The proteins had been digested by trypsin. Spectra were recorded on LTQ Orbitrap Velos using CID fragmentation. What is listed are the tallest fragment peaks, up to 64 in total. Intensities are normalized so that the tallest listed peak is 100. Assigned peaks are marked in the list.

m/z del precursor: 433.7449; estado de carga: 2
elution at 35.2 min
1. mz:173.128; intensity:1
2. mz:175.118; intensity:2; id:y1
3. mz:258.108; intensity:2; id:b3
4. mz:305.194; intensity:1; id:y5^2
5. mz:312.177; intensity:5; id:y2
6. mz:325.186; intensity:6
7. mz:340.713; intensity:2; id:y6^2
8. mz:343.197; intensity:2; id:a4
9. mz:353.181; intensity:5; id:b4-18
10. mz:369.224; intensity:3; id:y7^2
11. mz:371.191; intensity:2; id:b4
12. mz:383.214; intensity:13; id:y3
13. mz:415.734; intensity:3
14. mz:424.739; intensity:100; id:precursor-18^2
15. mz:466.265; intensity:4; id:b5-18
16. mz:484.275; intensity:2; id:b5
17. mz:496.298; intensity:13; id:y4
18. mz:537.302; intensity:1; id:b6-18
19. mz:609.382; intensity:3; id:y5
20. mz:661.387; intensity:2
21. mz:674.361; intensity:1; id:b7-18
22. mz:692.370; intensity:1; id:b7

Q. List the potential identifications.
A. EGAILAHR, 0.99